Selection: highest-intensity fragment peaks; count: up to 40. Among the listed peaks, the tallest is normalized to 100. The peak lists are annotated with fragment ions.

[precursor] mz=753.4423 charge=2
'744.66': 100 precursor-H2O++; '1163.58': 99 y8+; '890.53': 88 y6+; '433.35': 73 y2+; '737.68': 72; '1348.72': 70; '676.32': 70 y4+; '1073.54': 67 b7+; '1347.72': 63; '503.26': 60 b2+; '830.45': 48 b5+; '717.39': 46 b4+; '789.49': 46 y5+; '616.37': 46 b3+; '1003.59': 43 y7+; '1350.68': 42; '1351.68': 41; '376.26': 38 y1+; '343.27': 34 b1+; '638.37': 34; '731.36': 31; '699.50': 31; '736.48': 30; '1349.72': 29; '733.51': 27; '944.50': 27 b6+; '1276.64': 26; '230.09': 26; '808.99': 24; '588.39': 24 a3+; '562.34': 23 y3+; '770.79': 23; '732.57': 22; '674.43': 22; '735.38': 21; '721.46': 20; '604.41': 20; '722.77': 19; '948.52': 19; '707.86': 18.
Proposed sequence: (tmt)-LC(cam)ITLNEGK(tmt)
Est. probability: 0.99
Modified residues: a TMT 6/10/11-plex tag on the N-terminus, carbamidomethylation on C2 and a TMT 6/10/11-plex tag on K9; Explained intensity: 56%; From protein: Intermembrane lipid transfer protein VPS13B (VPS13B, Q7Z7G8); Protein positions: 3505-3513; Taxon: Homo sapiens; Precursor neutral mass: 1504.870 Da

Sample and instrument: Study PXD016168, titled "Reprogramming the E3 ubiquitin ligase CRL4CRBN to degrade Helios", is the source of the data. Species sampled: Homo sapiens. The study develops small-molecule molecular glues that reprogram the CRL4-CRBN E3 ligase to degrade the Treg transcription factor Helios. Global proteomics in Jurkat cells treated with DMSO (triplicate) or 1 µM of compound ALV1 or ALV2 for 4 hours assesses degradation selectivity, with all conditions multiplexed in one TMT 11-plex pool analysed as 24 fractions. Sample conditions: run type: fraction series; strain: Jurkat; material: cells; health: T-cell acute lymphoblastic leukemia cell line; time: 4 hours; tmt channels: vehicle (DMSO) x3, ALV1 1 µM, ALV2 1 µM; fraction: 6. Digestion: trypsin. Measured on Orbitrap Fusion Lumos (CID). The fragment scans are low resolution (about ±0.5 m/z).